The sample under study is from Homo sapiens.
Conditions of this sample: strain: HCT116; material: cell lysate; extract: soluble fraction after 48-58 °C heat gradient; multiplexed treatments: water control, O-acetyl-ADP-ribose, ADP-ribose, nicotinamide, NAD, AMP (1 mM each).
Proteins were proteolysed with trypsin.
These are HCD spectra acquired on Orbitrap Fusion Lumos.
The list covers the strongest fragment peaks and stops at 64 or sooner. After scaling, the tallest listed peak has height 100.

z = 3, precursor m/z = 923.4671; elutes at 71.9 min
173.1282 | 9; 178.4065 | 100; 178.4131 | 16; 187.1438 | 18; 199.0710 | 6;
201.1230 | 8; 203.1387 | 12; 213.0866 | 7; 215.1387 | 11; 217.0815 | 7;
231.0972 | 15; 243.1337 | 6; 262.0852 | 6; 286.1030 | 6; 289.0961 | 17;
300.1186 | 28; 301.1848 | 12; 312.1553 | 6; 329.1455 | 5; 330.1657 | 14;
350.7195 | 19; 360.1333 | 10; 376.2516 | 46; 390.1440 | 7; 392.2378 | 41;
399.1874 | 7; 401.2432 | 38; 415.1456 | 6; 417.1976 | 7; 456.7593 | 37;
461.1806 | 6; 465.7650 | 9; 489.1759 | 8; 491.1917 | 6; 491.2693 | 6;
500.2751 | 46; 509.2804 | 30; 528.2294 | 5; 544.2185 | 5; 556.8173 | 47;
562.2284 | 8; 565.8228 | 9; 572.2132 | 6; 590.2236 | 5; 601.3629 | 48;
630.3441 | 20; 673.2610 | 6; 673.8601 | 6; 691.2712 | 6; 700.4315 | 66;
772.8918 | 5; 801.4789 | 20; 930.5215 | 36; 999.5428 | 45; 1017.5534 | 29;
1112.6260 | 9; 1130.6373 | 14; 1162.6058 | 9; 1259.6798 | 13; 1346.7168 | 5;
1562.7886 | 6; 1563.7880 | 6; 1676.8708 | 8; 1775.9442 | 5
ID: (tmtpro)-APQVTESIESSELVTTC(cam)QAETLA - 0.99
Modifications: a TMTpro tag on the N-terminus and carbamidomethylation on C17 | Error: +1.3 ppm | Explained intensity: 39% | From protein: A-kinase anchor protein 12 (AKAP12, Q02952) | Location: 1123-1145 | Protein's organism: Homo sapiens | Precursor neutral mass: 2767.379 Da | Termini: one end was not made by the enzyme | Order not shown by the fragments: P2-Q3, S11-E12, L13-T21, L22-A23
Assigned peaks: y2 +LA 203.1387 | b1 +(tmtpro)-A 376.2516 | b3 +PQ 601.3629 | b4 +V 700.4315 | b5 +T 801.4789 | b6 +E 930.5215 | b7 +S 1017.5534 | b8 +I 1130.6373 | b9 +E 1259.6798 | b10 +S 1346.7168 | b12 +SE 1562.7886 | b7-H2O 999.5428 | b8-H2O 1112.6260 | int. VTE-H2O 312.1553 | int. QAE 329.1455 | int. VTE 330.1657 | int. C(cam)QA 360.1333 | int. TC(cam)Q 390.1440 | int. VTES 417.1976 | int. TC(cam)QA 461.1806 | int. C(cam)QAE 489.1759 | int. TTC(cam)Q 491.1917 | b12 13C 1563.7880